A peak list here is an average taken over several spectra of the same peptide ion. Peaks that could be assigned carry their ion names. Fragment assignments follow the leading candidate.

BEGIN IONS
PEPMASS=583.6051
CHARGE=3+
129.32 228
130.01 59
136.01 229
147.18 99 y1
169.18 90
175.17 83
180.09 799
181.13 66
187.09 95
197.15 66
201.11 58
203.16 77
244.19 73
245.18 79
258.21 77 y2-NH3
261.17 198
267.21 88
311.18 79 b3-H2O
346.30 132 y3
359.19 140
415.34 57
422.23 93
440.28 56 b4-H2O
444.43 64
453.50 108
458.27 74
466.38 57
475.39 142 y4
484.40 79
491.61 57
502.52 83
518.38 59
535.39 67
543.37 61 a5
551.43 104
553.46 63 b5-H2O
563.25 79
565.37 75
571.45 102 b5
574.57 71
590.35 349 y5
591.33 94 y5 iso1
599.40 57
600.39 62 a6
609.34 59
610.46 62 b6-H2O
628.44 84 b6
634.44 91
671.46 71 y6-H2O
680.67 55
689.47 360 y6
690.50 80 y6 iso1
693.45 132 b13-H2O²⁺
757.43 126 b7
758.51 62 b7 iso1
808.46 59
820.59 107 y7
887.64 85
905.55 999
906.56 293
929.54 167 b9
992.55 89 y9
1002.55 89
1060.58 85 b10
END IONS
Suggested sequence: KAEELGEN(+0.98)GMVDEAQK [99%]
Calculated mass: 1747.7934 Da
Cleavages seen: 9 of 15
Stretches of unproven order: K1-L5, N8-G9, A14-Q15

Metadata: The origin of the sample is Zea mays. Tandem mass spectra were obtained by HCD. Fragment masses are of low resolution, good to about 0.5 m/z.